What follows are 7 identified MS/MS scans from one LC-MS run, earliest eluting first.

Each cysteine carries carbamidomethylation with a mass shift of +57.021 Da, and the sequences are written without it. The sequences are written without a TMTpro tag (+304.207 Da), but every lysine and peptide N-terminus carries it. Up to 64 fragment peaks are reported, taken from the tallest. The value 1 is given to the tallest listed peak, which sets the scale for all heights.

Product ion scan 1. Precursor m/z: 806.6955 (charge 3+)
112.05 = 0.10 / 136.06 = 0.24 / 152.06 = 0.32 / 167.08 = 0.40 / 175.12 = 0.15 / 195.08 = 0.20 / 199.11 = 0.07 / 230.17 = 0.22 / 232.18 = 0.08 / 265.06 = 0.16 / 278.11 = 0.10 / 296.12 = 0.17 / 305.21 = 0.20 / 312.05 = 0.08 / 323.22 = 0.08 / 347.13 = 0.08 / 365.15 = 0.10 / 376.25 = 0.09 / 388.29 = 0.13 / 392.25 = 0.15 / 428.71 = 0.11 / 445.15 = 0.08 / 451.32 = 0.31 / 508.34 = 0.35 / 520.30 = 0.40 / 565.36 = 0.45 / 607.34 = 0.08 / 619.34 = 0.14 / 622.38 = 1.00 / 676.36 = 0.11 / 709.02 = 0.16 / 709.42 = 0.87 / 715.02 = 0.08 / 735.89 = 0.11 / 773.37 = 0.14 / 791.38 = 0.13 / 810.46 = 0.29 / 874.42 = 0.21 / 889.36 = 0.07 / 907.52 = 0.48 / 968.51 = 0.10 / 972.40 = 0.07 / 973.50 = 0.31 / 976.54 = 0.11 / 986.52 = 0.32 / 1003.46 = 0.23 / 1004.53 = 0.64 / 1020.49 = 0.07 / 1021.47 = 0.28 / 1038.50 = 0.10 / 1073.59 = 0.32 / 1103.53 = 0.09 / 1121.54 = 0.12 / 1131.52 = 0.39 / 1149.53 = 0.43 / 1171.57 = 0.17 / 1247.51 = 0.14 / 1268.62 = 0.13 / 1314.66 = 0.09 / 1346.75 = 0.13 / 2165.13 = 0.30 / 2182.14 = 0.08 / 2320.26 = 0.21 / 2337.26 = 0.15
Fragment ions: 451.32 = y1, 508.34 = y2, 565.36 = y3, 622.38 = y4, 709.42 = y5, 810.46 = y6, 907.52 = y7, 1171.57 = y9, 392.25 = b1, 520.30 = b2, 607.34 = b3, 889.36 = b5, 1247.51 = b8, 976.54 = y8-H3PO4, 1073.59 = y9-H3PO4, 676.36 = b4-H3PO4, 791.38 = b5-H3PO4, 972.40 = b6-H2O, 1021.47 = b7-H3PO4, 1149.53 = b8-H3PO4, 199.11 = int. PT, 265.06 = int. PS(+79.97), 305.21 = whole tag
Hits:
  SQSS(+79.97)DTEQPS(+79.97)PTSGGGK	98%
Intensity explained: 48%
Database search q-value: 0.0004

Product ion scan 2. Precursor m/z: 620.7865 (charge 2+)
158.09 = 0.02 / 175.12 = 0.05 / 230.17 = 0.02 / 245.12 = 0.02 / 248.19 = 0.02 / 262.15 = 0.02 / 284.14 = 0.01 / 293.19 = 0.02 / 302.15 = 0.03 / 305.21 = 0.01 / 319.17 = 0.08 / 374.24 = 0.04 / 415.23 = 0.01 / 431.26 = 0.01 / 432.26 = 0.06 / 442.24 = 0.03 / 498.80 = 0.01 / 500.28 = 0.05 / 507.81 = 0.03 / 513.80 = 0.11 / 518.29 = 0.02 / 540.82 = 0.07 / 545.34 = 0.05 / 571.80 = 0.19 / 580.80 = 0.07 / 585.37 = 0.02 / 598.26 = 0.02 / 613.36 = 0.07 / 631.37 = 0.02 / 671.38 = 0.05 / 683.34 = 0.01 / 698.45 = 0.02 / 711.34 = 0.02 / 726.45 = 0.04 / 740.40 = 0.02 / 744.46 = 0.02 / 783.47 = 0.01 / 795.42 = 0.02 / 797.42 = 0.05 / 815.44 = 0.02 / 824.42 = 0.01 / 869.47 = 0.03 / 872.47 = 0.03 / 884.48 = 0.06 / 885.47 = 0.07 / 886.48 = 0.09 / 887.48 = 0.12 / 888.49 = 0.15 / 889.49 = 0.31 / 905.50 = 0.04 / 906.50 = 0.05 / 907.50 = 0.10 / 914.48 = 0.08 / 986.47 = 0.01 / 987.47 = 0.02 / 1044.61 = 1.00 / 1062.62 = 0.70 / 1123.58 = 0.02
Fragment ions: 175.12 = y1, 262.15 = y2, 319.17 = y3, 432.26 = y4, 545.34 = y5, 158.09 = y1-NH3, 245.12 = y2-NH3, 302.15 = y3-NH3, 415.23 = y4-NH3, 671.38 = y7-H3PO4, 431.26 = b2-H3PO4, 598.26 = b3-H3PO4, 711.34 = b4-H3PO4, 824.42 = b5-H3PO4, 571.80 = p-H3PO4++, 305.21 = whole tag
Hits:
  S(+79.97)GS(+79.97)IIGSR	90%
Intensity explained: 15%
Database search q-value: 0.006

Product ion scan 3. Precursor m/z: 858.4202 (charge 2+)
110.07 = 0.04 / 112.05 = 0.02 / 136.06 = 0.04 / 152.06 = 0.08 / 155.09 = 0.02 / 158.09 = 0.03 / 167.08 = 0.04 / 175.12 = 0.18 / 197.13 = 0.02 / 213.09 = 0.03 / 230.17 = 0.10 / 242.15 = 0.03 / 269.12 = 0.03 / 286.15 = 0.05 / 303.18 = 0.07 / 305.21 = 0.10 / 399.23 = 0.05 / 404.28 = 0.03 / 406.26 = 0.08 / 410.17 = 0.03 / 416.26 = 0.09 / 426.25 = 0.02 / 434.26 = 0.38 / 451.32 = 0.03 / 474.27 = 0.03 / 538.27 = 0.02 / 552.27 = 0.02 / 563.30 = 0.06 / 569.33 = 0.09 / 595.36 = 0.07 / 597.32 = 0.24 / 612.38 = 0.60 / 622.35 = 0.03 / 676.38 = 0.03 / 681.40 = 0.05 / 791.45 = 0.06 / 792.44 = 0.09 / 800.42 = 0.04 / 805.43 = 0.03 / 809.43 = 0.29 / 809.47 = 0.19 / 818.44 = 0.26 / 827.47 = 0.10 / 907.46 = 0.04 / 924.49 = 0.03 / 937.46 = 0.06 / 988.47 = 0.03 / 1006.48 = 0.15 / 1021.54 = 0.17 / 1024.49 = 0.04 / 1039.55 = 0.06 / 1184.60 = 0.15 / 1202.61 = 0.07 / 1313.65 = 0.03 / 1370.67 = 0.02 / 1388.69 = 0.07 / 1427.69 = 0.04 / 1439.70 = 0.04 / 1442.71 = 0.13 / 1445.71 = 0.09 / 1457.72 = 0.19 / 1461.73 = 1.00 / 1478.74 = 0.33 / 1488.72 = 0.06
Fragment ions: 175.12 = y1, 303.18 = y2, 416.26 = y3, 612.38 = y5, 434.26 = b1, 597.32 = b2, 937.46 = b5, 158.09 = y1-NH3, 286.15 = y2-NH3, 399.23 = y3-NH3, 595.36 = y5-NH3, 681.40 = y6-H3PO4, 809.47 = y7-H3PO4, 924.49 = y8-H3PO4, 1021.54 = y9-H3PO4, 1184.60 = y10-H3PO4, 1006.48 = b6-H3PO4, 1202.61 = b8-H3PO4, 406.26 = a1, 569.33 = a2, 809.43 = p-H3PO4++, 197.13 = int. PV, 213.09 = int. PD, 242.15 = int. LQ, 305.21 = whole tag
Hits:
  EYPDQS(+79.97)PVLQR	99%
Intensity explained: 49%

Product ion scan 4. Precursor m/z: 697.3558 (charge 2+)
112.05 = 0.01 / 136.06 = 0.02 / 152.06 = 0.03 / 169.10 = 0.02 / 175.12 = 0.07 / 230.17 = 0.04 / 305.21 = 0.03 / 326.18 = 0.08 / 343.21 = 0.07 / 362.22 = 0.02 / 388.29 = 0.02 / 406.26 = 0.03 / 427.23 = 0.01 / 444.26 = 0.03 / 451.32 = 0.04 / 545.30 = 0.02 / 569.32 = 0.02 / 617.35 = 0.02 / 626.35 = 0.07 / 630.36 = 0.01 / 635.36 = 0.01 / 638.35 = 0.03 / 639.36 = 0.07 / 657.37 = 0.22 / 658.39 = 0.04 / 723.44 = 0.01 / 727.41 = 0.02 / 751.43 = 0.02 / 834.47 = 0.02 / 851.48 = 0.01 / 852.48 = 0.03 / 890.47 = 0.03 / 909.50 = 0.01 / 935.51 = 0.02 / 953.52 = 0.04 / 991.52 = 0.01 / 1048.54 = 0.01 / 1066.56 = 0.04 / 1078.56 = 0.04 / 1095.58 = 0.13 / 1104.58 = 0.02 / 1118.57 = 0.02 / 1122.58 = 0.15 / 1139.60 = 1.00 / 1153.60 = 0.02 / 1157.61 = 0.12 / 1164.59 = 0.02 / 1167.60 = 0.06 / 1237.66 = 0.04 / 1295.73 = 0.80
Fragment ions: 175.12 = y1, 343.21 = y3, 444.26 = y4, 545.30 = y5, 658.39 = y6, 406.26 = b1, 569.32 = b2, 326.18 = y3-NH3, 427.23 = y4-NH3, 727.41 = y7-H3PO4, 890.47 = y8-H3PO4, 638.35 = b3-H3PO4, 751.43 = b4-H3PO4, 852.48 = b5-H3PO4, 953.52 = b6-H3PO4, 305.21 = whole tag
Hits:
  TYS(+79.97)LTTPAR	90%
Intensity explained: 16%

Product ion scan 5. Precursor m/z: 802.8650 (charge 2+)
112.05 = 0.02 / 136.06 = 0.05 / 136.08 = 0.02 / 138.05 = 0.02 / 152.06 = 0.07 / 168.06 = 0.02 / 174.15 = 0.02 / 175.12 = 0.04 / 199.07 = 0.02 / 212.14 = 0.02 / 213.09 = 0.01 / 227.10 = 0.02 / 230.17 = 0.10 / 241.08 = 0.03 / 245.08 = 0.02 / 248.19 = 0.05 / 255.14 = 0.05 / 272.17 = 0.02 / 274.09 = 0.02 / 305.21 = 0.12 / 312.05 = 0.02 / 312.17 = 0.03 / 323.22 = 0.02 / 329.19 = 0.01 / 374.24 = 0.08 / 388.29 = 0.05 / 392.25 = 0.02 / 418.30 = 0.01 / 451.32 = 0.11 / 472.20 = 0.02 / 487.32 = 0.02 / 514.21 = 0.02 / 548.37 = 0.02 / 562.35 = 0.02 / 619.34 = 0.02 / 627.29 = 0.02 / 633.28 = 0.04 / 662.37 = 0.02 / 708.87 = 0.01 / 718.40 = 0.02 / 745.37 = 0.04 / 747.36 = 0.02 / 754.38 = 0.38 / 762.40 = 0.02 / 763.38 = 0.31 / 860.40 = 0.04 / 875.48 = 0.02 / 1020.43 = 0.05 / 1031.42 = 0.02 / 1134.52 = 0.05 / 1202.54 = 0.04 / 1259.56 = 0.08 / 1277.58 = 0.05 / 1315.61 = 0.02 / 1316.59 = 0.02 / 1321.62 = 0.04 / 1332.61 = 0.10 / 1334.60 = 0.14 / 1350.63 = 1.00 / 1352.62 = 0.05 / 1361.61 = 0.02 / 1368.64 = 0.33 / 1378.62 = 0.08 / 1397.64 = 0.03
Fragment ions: 175.12 = y1, 272.17 = y2, 329.19 = y3, 633.28 = y6, 860.40 = y8, 1020.43 = y9, 255.14 = y2-NH3, 312.17 = y3-NH3, 472.20 = y4-NH3, 487.32 = b2-H3PO4, 305.21 = whole tag
Hits:
  S(+79.97)LCNLGSCGPR	90%
Intensity explained: 11%
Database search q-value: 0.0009

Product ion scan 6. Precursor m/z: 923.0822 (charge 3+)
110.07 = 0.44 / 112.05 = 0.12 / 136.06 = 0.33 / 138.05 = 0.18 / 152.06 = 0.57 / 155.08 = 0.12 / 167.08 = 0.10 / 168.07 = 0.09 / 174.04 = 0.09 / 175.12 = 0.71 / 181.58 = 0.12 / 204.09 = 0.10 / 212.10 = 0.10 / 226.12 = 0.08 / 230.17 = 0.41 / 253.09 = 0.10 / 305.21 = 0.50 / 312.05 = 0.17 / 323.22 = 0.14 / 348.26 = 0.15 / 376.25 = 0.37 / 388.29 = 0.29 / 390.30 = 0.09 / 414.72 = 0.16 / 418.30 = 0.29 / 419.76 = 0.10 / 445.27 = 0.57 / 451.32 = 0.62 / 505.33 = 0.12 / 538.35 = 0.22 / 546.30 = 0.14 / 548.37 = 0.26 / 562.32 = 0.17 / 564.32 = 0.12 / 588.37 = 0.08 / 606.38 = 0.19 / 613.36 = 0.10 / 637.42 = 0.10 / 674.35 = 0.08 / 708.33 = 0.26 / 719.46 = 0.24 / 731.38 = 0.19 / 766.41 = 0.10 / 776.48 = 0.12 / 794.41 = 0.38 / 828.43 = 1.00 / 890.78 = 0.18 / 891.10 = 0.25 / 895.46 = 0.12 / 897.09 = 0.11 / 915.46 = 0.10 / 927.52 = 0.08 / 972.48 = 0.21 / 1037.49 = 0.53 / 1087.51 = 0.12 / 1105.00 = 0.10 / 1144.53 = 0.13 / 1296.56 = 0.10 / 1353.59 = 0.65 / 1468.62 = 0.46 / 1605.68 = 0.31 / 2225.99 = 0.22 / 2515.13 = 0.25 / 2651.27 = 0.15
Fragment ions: 175.12 = y1, 708.33 = y6, 1037.49 = y9, 1296.56 = y12, 1353.59 = y13, 1468.62 = y14, 1605.68 = y15, 376.25 = b1, 445.27 = b2-H3PO4, 613.36 = b4-H3PO4, 927.52 = b8-H3PO4, 1144.53 = b9-H2O, 348.26 = a1, 110.07 = imm H, 305.21 = whole tag
Hits:
  AS(+79.97)PALGSGHHDGSGDSLEMSSLDR	90%
Intensity explained: 36%

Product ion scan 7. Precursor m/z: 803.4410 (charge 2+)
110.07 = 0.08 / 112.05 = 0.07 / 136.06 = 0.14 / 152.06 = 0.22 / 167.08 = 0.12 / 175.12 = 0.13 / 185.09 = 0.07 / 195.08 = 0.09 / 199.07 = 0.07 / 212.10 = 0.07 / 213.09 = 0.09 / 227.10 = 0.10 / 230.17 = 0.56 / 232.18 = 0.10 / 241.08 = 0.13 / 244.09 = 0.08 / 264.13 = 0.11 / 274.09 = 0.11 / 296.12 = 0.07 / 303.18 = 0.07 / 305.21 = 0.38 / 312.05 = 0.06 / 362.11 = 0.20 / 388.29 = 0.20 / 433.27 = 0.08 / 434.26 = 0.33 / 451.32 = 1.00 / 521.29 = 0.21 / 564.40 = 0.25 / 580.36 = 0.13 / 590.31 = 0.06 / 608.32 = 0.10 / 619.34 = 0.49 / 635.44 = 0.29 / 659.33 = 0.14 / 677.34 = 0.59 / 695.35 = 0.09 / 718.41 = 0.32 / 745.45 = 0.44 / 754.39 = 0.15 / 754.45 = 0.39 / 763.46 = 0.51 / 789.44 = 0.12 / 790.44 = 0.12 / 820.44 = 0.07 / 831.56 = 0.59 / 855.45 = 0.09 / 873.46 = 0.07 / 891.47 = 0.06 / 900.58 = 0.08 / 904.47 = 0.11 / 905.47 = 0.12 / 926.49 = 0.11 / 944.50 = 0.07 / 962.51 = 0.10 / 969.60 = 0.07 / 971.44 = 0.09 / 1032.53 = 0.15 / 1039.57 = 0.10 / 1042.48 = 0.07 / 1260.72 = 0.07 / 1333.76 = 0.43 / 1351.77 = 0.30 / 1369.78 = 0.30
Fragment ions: 451.32 = y1, 564.40 = y2, 635.44 = y3, 831.56 = y5, 434.26 = b1, 521.29 = b2, 608.32 = b3, 971.44 = b6, 1042.48 = b7, 900.58 = y6-H3PO4, 590.31 = b3-H2O, 677.34 = b4-H3PO4, 873.46 = b6-H3PO4, 944.50 = b7-H3PO4, 754.45 = p-H3PO4++, 305.21 = whole tag
Hits:
  ESSS(+79.97)PVALK	98%
Intensity explained: 37%
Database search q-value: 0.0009

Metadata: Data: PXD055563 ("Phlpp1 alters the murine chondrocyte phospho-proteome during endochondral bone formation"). The sample was taken from Mus musculus. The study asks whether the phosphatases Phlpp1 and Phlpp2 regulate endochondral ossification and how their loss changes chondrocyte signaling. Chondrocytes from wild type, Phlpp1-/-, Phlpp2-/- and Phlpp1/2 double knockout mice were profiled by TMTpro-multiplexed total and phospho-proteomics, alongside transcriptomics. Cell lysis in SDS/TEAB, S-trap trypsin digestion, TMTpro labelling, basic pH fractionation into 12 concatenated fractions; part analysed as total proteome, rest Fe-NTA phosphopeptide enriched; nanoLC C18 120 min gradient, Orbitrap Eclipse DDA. Proteins were subjected to digestion with trypsin.